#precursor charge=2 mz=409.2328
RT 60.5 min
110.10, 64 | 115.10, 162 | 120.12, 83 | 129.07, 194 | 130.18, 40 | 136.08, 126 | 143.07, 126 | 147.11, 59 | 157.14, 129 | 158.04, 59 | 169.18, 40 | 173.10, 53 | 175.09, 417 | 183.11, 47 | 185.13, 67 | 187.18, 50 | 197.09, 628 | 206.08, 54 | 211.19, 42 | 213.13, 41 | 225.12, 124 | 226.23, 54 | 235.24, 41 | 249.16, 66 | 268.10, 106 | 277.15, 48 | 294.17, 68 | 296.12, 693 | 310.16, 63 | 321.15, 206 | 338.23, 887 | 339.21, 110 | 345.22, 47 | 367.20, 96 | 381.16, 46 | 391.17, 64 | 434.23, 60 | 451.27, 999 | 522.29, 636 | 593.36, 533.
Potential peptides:
1. (pyro)-QIAAIYR [0.99]
Modifications: cyclisation to pyroglutamate on the N-terminus
Error: +2.0 ppm
Measured neutral mass: 816.451 Da
Stretches of unproven order: Q1-I2
Explained peaks: 136.08 = immonium Y, 157.14 = y1-H2O, 175.09 = y1, 197.09 = a2, 225.12 = b2, 268.10 = a3, 296.12 = b3, 321.15 = y2-NH3, 338.23 = y2, 367.20 = b4, 434.23 = y3-NH3, 451.27 = y3, 522.29 = y4, 593.36 = y5

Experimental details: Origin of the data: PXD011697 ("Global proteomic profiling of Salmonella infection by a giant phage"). Sample from Salmonella phage SPN3US. Conditions of this sample: material: cells; medium: M9CA medium with glucose. The digesting enzyme was trypsin. The peptides were measured on Orbitrap Fusion Lumos. MS2 resolution: low (0.5 m/z tolerance).